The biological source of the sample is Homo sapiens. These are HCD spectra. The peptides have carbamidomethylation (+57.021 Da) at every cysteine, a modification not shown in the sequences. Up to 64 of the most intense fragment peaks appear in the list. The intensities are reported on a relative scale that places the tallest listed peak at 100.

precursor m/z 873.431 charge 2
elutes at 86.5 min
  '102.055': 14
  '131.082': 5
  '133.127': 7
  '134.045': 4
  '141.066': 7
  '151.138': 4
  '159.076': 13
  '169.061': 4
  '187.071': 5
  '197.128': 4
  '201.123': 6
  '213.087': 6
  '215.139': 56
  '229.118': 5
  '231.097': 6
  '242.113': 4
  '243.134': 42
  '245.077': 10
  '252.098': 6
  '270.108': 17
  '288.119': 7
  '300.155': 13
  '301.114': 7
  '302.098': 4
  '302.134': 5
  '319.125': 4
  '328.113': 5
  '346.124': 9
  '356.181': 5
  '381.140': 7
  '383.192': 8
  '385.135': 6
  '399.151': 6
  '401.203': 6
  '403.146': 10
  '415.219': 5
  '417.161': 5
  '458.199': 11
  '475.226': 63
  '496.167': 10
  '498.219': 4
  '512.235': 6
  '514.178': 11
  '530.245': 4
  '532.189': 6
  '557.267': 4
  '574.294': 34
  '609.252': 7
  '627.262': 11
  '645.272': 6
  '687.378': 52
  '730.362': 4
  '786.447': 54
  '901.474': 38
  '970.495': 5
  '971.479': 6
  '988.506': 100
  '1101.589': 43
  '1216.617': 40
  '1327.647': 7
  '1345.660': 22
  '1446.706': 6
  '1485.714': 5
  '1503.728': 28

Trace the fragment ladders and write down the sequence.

The precursor's neutral mass is 1744.847 Da, given m/z 873.431 and charge 2+.

y ladder, read from the C-terminal end, beginning with water plus a proton (19.018):
y1 134.045: +115.027 = D
y3 319.125: +185.080 = maybe A + N, or G + Q; order not shown
y4 475.226: +156.101 = R
y5 574.294: +99.068 = V
y6 687.378: +113.084 = L/I
y7 786.447: +99.069 = V
y8 901.474: +115.027 = D
y9 988.506: +87.032 = S
y10 1101.589: +113.083 = L/I
y11 1216.617: +115.028 = D
y12 1345.660: +129.043 = E
y13 1446.706: +101.046 = T
y14 1503.728: +57.022 = G
From the final y ion to the full peptide (MH+): 242.13 = maybe E + L/I, or K + N; order not shown

Reading the b ions from the N-terminus, with a proton (1.007) as the start:
b2 243.134: +242.127 = maybe E + L/I, or K + N; order not shown
b3 300.155: +57.021 = G
b4 401.203: +101.048 = T
b5 530.245: +129.042 = E
b6 645.272: +115.027 = D

The steps fix <gap 242.127>GTEDLSDVLVR<gap 185.080>D, where a mass stands for residues that they leave open. Mass does not tell L from I, so L stands for either.

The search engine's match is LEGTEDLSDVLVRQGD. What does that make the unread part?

LE accounts for the 242.127 gap (calc. 242.127).
QG accounts for the 185.080 gap (calc. 185.080).
Total: 1744.848 Da calculated, 1744.847 Da from the precursor.

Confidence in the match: 99%
Ions assigned:
m/z 988.506: y9
m/z 475.226: y4
m/z 215.139: a2
m/z 786.447: y7
m/z 687.378: y6
m/z 1101.589: y10
m/z 243.134: b2
m/z 1216.617: y11
m/z 901.474: y8
m/z 574.294: y5
m/z 1503.728: y14
m/z 1345.660: y12
m/z 270.108: int. EGT-H2O
m/z 102.055: immonium E
m/z 300.155: b3
m/z 159.076: int. GT
m/z 627.262: b6-H2O
m/z 458.199: y4-NH3
m/z 245.077: int. ED
m/z 403.146: int. GTED
m/z 346.124: int. TED
m/z 383.192: b4-H2O
m/z 288.119: int. EGT
m/z 141.066: int. GT-H2O
m/z 1327.647: y12-H2O
m/z 301.114: y3-H2O
m/z 1446.706: y13
m/z 512.235: b5-H2O
m/z 645.272: b6
m/z 401.203: b4
m/z 971.479: y9-NH3
m/z 213.087: int. TE-H2O
m/z 201.123: int. LS
m/z 231.097: int. TE
m/z 302.134: int. SDV
m/z 229.118: int. DL
m/z 415.219: int. LSDV
m/z 970.495: y9-H2O
m/z 1485.714: y14-H2O
m/z 328.113: int. TED-H2O
m/z 417.161: int. EGTE
m/z 131.082: int. GT-CO
m/z 187.071: int. EG
m/z 319.125: y3
m/z 302.098: y3-NH3
m/z 169.061: int. EG-H2O
m/z 530.245: b5
m/z 557.267: y5-NH3
m/z 134.045: y1